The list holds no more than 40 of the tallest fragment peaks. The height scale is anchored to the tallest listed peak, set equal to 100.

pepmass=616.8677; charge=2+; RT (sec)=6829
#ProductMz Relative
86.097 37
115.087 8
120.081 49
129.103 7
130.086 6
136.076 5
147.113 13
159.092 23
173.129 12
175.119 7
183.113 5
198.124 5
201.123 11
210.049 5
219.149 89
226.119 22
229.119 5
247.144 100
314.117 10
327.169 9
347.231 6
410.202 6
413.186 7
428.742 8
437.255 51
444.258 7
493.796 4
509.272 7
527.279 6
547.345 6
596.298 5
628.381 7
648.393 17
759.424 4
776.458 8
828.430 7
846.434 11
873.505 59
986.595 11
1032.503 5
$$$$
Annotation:
  147.113 y1
  347.231 y3
  547.345 y5
  648.393 y6
  776.458 y7
  873.505 y8
  437.255 y8^2+
  986.595 y9
  493.796 y9^2+
  247.144 b2
  129.103 y1-18
  130.086 y1-17
  759.424 y7-17
  428.742 y8-17^2+
  219.149 a2
  173.129 internal TV-28
  183.113 internal TV-18
  198.124 internal PQ-28
  201.123 internal TV
  226.119 internal PQ
  327.169 internal PQT
  527.279 internal PQTTV
  86.097 immonium L/I
  120.081 immonium F
Likeliest peptide: VFLPQTTVSLK
Match confidence: almost certain, 99%
Not ruled out: n/a
Formula: C58H97N13O16
Calculated monoisotopic mass: 1231.7176 Da
Bond coverage: 7 of 10
Source protein: RRM domain-containing protein (hrpu-2, G4SPY0)
Position in protein: 342-352
Protein's organism: Caenorhabditis elegans

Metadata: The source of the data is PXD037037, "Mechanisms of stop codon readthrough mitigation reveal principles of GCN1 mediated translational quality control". The study covers Caenorhabditis elegans and Homo sapiens. Proteolysis: trypsin. Setup: Q Exactive HF, HCD.